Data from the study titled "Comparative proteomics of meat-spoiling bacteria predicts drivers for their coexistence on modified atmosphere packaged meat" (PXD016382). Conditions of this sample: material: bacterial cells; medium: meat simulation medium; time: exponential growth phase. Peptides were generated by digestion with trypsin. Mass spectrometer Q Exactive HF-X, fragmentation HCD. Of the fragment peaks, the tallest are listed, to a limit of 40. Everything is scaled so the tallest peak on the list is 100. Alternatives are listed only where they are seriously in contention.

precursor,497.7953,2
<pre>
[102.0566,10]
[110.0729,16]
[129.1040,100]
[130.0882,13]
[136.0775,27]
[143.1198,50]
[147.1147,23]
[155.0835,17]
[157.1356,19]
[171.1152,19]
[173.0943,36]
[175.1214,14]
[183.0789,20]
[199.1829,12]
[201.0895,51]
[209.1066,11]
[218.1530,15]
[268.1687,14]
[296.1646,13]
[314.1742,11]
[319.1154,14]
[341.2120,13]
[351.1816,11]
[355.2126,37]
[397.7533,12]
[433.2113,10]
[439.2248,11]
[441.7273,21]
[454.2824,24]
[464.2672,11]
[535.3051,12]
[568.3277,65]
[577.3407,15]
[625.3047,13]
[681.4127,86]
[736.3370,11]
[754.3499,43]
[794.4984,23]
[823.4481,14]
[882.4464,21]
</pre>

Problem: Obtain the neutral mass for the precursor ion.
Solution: The calculation (m/z − 1.00728) × 2 returns 993.576 Da.

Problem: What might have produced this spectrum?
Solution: EAILNVHAK (99%)

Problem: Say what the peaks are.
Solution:
| m/z | ion |
|---|---|
| 102.0566 | a(1) |
| 110.0729 | Imm-H |
| 129.1040 | y(1)-H2O |
| 130.0882 | y(1)-NH3 |
| 147.1147 | y(1) |
| 173.0943 | a(2) |
| 183.0789 | b(2)-H2O |
| 201.0895 | b(2) |
| 209.1066 | int(HA) |
| 218.1530 | y(2) |
| 296.1646 | b(3)-H2O |
| 314.1742 | b(3) |
| 341.2120 | y(6)(2+) |
| 351.1816 | int(NVH) |
| 355.2126 | y(3) |
| 397.7533 | y(7)(2+) |
| 454.2824 | y(4) |
| 464.2672 | int(LNVH) |
| 568.3277 | y(5) |
| 681.4127 | y(6) |
| 794.4984 | y(7) |
Looks chimeric with: IKEWYEK [z=2] - y(3) 439.2248, y(4) 625.3047, y(5) 754.3499, y(6) 882.4464